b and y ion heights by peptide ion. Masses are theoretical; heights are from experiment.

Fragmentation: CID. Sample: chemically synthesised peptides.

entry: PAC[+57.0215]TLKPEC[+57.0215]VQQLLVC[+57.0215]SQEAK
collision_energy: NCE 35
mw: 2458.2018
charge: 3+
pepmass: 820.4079
ions:
  - [238.129, 0.20, "y4 2+"]
  - [281.645, 0.16, "y5 2+"]
  - [329.128, 11.71, "b3"]
  - [336.181, 2.18, "b6 2+"]
  - [347.193, 4.64, "y3"]
  - [361.661, 1.44, "y6 2+"]
  - [384.707, 1.69, "b7 2+"]
  - [411.195, 0.67, "y7 2+"]
  - [430.175, 5.01, "b4"]
  - [449.229, 2.15, "b8 2+"]
  - [467.737, 3.92, "y8 2+"]
  - [475.251, 7.88, "y4"]
  - [524.279, 5.47, "y9 2+"]
  - [529.244, 1.75, "b9 2+"]
  - [543.260, 29.76, "b5"]
  - [562.283, 29.61, "y5"]
  - [588.308, 6.62, "y10 2+"]
  - [652.337, 7.83, "y11 2+"]
  - [671.354, 58.45, "b6"]
  - [701.872, 2.59, "y12 2+"]
  - [706.837, 53.22, "b12 2+"]
  - [722.314, 100.00, "y6"]
  - [763.379, 70.02, "b13 2+"]
  - [768.407, 1.97, "b7"]
  - [781.887, 5.65, "y13 2+"]
  - [819.921, 0.15, "b14 2+"]
  - [821.382, 0.52, "y7"]
  - [894.935, 11.99, "y15 2+"]
  - [897.450, 8.96, "b8"]
  - [934.466, 96.44, "y8"]
  - [949.470, 15.95, "b16 2+"]
  - [958.982, 13.71, "y16 2+"]
  - [1015.524, 14.43, "y17 2+"]
  - [1047.550, 43.02, "y9"]
  - [1057.016, 10.06, "b18 2+"]
  - [1057.480, 21.33, "b9"]
  - [1066.048, 16.39, "y18 2+"]
  - [1156.549, 23.56, "b10"]
  - [1157.055, 23.56, "b20 2+"]
  - [1175.609, 25.66, "y10"]
  - [1284.608, 10.71, "b11"]
  - [1303.667, 4.12, "y11"]
  - [1402.736, 1.37, "y12"]

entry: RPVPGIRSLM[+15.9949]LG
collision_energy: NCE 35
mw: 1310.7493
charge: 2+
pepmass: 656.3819
ions:
  - [189.123, 1.19, "y2"]
  - [254.161, 14.59, "b2"]
  - [336.159, 5.90, "y3"]
  - [353.230, 30.35, "b3"]
  - [388.748, 31.05, "b7 2+"]
  - [403.234, 1.90, "y7 2+"]
  - [432.264, 18.69, "b8 2+"]
  - [449.243, 2.31, "y4"]
  - [450.282, 8.38, "b4"]
  - [480.271, 15.86, "y9 2+"]
  - [488.806, 11.05, "b9 2+"]
  - [507.304, 8.26, "b5"]
  - [529.805, 5.03, "y10 2+"]
  - [536.275, 3.06, "y5"]
  - [562.324, 36.40, "b10 2+"]
  - [578.331, 19.52, "y11 2+"]
  - [618.866, 30.42, "b11 2+"]
  - [620.388, 21.02, "b6"]
  - [692.376, 4.78, "y6"]
  - [776.489, 5.58, "b7"]
  - [805.460, 3.17, "y7"]
  - [862.482, 3.31, "y8"]
  - [863.521, 1.07, "b8"]
  - [959.534, 60.64, "y9"]
  - [976.605, 3.50, "b9"]
  - [1058.603, 8.81, "y10"]
  - [1123.641, 1.77, "b10"]
  - [1155.655, 100.00, "y11"]

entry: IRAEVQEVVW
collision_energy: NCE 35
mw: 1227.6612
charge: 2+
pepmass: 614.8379
ions:
  - [205.097, 18.82, "y1"]
  - [270.192, 1.70, "b2"]
  - [285.174, 0.03, "b5 2+"]
  - [304.166, 18.51, "y2"]
  - [341.230, 0.23, "b3"]
  - [349.203, 0.15, "b6 2+"]
  - [403.234, 1.18, "y3"]
  - [413.725, 2.71, "b7 2+"]
  - [463.259, 41.58, "b8 2+"]
  - [470.272, 1.47, "b4"]
  - [512.793, 67.97, "b9 2+"]
  - [532.277, 2.02, "y4"]
  - [558.296, 100.00, "y9 2+"]
  - [569.341, 3.66, "b5"]
  - [660.335, 1.61, "y5"]
  - [697.399, 3.72, "b6"]
  - [759.404, 0.69, "y6"]
  - [826.442, 6.05, "b7"]
  - [888.446, 0.35, "y7"]
  - [925.510, 40.41, "b8"]
  - [959.483, 0.86, "y8"]
  - [1024.579, 58.84, "b9"]
  - [1115.584, 1.90, "y9"]

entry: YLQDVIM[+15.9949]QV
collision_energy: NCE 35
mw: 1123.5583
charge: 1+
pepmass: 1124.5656
ions:
  - [393.180, 17.38, "y3"]
  - [405.213, 3.67, "b3"]
  - [506.264, 29.66, "y4"]
  - [520.240, 6.16, "b4"]
  - [605.333, 6.79, "y5"]
  - [619.309, 26.81, "b5"]
  - [720.360, 9.63, "y6"]
  - [732.393, 46.24, "b6"]
  - [848.418, 22.30, "y7"]
  - [879.428, 63.62, "b7"]
  - [961.502, 3.08, "y8"]
  - [1007.487, 100.00, "b8"]